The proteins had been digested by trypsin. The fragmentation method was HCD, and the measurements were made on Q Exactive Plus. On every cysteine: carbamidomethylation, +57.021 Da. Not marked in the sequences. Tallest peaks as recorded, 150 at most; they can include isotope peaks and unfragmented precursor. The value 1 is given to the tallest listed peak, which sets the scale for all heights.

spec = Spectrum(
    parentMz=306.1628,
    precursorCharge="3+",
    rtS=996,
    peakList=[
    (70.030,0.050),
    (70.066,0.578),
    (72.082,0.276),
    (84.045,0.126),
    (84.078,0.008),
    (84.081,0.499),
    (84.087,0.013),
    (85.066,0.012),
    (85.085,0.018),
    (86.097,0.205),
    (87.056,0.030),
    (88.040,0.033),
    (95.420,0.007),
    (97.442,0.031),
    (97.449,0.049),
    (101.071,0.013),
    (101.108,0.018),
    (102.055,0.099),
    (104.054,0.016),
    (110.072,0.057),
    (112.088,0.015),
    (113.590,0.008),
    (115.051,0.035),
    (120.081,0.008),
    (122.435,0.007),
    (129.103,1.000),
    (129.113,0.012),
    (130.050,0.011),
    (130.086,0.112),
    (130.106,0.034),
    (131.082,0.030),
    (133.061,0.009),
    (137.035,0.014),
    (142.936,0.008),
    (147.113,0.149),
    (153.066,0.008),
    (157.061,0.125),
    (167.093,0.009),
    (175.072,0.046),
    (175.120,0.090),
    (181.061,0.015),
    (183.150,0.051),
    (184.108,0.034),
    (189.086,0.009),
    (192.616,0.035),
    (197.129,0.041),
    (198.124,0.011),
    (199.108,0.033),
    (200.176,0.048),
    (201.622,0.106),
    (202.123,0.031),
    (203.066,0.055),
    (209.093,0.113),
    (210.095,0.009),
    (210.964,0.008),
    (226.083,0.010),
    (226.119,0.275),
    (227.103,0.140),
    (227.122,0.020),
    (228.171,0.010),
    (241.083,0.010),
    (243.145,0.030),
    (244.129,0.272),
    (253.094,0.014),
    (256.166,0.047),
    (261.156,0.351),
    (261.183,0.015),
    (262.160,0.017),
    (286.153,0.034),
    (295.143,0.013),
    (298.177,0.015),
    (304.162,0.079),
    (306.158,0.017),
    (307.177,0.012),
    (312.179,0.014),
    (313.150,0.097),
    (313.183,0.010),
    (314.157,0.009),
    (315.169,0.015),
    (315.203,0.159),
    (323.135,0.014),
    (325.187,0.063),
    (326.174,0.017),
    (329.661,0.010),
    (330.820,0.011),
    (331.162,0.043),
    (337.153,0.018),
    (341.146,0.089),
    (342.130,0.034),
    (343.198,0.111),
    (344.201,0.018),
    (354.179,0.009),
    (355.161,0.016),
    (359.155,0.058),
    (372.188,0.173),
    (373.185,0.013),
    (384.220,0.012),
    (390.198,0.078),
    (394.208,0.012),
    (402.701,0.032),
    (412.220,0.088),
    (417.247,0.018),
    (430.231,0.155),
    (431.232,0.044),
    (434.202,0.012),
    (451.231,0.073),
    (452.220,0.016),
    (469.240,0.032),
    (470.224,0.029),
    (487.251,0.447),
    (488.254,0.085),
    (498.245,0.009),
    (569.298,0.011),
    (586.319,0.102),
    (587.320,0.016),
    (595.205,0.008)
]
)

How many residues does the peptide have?
8 residues long.

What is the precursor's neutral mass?
Neutral mass: 915.467 Da; formula: (m/z − 1.00728) × 3.

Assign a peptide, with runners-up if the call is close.
SDKVPENK (very strong)

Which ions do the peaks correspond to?
* 129.103 = y1-H2O
* 70.066 = imm(P)
* 84.081 = imm(K-NH3)
* 487.251 = y4
* 261.156 = y2
* 72.082 = imm(V)
* 244.129 = y4^2+
* 372.188 = y3-H2O
* 430.231 = b4
* 147.113 = y1
* 227.103 = internal PE
* 84.045 = imm(E-H2O)
* 209.093 = internal PE-H2O
* 130.086 = y1-NH3
* 343.198 = internal DKV
* 586.319 = y5
* 102.055 = imm(E)
* 313.150 = b3-H2O
* 341.146 = internal PEN
* 412.220 = b4-H2O
* 488.254 = y4 13C
* 390.198 = y3
* 203.066 = b2
* 200.176 = internal KV-CO
* 175.072 = a2
* 431.232 = b4 13C
* 331.162 = b3
* 197.129 = internal VP
* 199.108 = internal PE-CO
* 88.040 = imm(D)
* 469.240 = y4-H2O
* 87.056 = imm(N)
* 131.082 = y2^2+
* 243.145 = y2-H2O
* 470.224 = y4-NH3
* 101.108 = imm(K)
* 344.201 = internal DKV 13C
* 85.085 = imm(K-NH3) 13C
* 262.160 = y2 13C
* 587.320 = y5 13C
* 323.135 = internal PEN-H2O
* 569.298 = y5-NH3
* 228.171 = internal KV
* 314.157 = b3-H2O 13C
* 210.095 = internal PE-H2O 13C

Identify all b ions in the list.
b2, b3 and b4.

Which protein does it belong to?
Coatomer subunit gamma-2 (Copg2, Q9QXK3), residues 813 to 820; number of other genes with the same peptide: 1.

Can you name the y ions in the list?
y1, y2, y3, y4 and y5.

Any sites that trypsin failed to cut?
The peptide has 1, after K3.